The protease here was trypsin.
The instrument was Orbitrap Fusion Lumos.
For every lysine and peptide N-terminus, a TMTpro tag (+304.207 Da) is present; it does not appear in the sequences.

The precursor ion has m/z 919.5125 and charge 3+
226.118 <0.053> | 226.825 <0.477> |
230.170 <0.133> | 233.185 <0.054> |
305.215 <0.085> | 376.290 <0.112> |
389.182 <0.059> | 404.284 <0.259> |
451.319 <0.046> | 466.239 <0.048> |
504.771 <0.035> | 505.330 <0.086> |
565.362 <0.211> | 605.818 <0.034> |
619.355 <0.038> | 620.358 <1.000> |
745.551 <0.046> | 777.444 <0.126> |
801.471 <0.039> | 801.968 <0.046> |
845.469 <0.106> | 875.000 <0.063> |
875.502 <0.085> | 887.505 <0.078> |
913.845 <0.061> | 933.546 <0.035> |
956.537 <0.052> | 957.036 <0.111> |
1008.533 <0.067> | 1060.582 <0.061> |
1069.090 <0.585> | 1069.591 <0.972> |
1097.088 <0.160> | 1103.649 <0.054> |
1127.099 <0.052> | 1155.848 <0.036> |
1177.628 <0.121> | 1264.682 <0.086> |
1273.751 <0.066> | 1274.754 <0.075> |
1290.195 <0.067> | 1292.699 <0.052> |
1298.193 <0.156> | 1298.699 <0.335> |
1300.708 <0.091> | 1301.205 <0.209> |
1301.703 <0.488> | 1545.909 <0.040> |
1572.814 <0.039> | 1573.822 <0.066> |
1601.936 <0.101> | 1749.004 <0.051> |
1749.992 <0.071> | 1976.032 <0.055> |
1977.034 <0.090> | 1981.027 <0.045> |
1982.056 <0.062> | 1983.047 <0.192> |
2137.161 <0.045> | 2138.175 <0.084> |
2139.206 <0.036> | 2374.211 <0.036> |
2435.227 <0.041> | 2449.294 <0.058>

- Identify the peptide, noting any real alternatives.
  1) VTDPQYFGTGLGIAVRPDNK, 99%

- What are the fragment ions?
  451.319: y1; 565.362: y2; 777.444: y4; 933.546: y5; 1103.649: y7; 1273.751: y9; 1601.936: y13; 801.471: y13^2+; 1749.004: y14; 875.000: y14^2+; 956.537: y15^2+; 2137.161: y17; 1069.090: y17^2+; 404.284: b1; 505.330: b2; 620.358: b3; 845.469: b5; 1008.533: b6; 1060.582: y17-17^2+; 376.290: a1; 913.845: parent-17^3+; 389.182: int(PQY); 305.215: intact tag; 801.968: y13^2+ M+1; 875.502: y14^2+ M+1; 957.036: y15^2+ M+1; 1069.591: y17^2+ M+1; 1274.754: y9 M+1; 2138.175: y17 M+1

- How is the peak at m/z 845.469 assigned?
  The ion b5 accounts for m/z 845.469: the first 5 residues (VTDPQ), charge 1+.